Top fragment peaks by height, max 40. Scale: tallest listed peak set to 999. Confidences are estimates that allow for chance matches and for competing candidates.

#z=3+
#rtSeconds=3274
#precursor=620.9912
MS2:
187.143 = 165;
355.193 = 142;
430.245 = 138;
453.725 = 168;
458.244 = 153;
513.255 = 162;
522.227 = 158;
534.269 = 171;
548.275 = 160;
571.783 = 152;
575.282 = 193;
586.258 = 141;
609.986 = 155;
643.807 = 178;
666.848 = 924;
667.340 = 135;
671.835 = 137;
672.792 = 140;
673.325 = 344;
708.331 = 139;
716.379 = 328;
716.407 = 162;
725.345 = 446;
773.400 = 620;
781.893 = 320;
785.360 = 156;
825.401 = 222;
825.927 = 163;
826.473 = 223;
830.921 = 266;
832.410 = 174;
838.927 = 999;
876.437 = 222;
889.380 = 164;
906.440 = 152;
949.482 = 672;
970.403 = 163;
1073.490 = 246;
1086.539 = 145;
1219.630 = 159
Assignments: 453.725 -> y7²⁺, 458.244 -> internal-IMNV, 666.848 -> y11²⁺, 716.379 -> y12²⁺, 773.400 -> y13²⁺, 825.401 -> b8-NH3, 838.927 -> y14²⁺, 906.440 -> y7, 1219.630 -> y10
Ranked matches:
1. AIMNVLAELHQEHDLK (0.90)
Mods: none
Molecular formula: C81H133N23O25S
Mass error: -2.5 ppm
Bond coverage: 6 of 15
Protein's organism: Homo sapiens
Neutral mass: 1859.952 Da
Order taken from the database: A1-I2, A7-L9, H10-K16

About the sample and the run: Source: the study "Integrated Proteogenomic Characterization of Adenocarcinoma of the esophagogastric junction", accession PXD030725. organism=Homo sapiens. Sample details: material: esophagogastric junction tissue. The protease used was trypsin. Which instrument? autoflex.